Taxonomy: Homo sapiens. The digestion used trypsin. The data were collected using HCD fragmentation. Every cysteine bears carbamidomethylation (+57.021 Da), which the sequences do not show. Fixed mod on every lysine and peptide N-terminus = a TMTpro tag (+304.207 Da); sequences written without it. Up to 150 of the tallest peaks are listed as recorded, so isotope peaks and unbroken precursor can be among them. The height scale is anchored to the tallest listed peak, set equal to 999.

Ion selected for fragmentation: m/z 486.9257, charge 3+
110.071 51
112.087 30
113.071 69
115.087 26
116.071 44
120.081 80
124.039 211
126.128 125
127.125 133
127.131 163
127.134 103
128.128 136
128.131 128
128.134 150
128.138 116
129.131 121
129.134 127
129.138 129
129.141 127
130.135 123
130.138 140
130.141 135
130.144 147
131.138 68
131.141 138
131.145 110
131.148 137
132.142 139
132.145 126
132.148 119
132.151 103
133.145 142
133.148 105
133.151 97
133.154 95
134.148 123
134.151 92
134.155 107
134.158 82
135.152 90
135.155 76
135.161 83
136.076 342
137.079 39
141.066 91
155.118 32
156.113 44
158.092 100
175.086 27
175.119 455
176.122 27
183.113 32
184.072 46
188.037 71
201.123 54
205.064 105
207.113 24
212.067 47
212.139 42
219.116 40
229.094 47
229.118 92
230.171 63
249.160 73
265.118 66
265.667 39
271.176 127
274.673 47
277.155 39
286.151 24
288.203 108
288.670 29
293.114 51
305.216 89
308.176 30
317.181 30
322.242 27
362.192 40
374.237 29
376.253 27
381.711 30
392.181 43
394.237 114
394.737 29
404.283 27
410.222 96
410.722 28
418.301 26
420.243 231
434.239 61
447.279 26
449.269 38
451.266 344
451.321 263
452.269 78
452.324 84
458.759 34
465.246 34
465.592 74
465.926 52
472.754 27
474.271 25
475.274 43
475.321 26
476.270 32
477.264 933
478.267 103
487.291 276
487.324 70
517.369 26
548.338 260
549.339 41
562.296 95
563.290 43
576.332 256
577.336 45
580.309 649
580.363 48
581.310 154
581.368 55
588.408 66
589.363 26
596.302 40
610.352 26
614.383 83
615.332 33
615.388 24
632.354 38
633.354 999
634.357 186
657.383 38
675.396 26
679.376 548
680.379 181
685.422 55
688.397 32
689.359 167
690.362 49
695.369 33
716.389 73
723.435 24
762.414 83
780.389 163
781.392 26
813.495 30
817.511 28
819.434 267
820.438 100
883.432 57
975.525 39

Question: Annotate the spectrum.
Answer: 633.354 -> b(4) | 477.264 -> b(2) | 580.309 -> y(4) | 679.376 -> y(5) | 175.119 -> y(1) | 451.266 -> y(3) | 136.076 -> imm(Y) | 819.434 -> y(7)-64 | 548.338 -> a(3) | 576.332 -> b(3) | 420.243 -> b(1) | 634.357 -> b(4) isotope | 680.379 -> y(5) isotope | 780.389 -> b(5) | 127.131 -> reporter | 581.310 -> y(4) isotope | 128.134 -> reporter | 130.144 -> reporter | 133.145 -> reporter | 130.138 -> reporter | 132.142 -> reporter | 131.141 -> reporter | 131.148 -> reporter | 128.128 -> reporter | 130.141 -> reporter | 127.125 -> reporter | 129.138 -> reporter | 128.131 -> reporter | 271.176 -> y(2)-17 | 129.141 -> reporter | 129.134 -> reporter | 132.145 -> reporter | 126.128 -> reporter | 130.135 -> reporter | 134.148 -> reporter | 129.131 -> reporter | 132.148 -> reporter | 128.138 -> reporter | 131.145 -> reporter | 288.203 -> y(2) | 134.155 -> reporter | 205.064 -> internal GM[Oxidation] | 133.148 -> reporter | 132.151 -> reporter | 478.267 -> b(2) isotope | 127.134 -> reporter | 158.092 -> y(1)-17 | 820.438 -> y(7)-64 isotope | 133.151 -> reporter | 562.296 -> y(4)-18 | 133.154 -> reporter | 229.118 -> internal VE | 134.151 -> reporter | 135.152 -> reporter | 305.216 -> cleaved tag | 762.414 -> y(6)-64 | 135.161 -> reporter | 134.158 -> reporter | 452.269 -> y(3) isotope | 135.155 -> reporter | 465.592 -> precursor-64^3 | 249.160 -> internal YL-28 | 716.389 -> b(5)-64 | 131.138 -> reporter | 265.118 -> internal EY-28 | 434.239 -> y(3)-17 | 883.432 -> y(7) | 201.123 -> internal VE-28 | 465.926 -> precursor-64^3 isotope | 293.114 -> internal EY | 577.336 -> b(3) isotope | 392.181 -> internal VEY | 549.339 -> a(3) isotope | 137.079 -> imm(Y) isotope | 975.525 -> y(9)-64 | 277.155 -> internal YL | 449.269 -> a(2) | 112.087 -> imm(R-17) | 176.122 -> y(1) isotope | 781.392 -> b(5) isotope

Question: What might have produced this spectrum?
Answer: {"DGVGM[Oxidation]VEYLR": 0.99}

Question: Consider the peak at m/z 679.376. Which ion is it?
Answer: The peak at m/z 679.376 is the ion y(5), which here means the last 5 residues (VEYLR), charge 1+.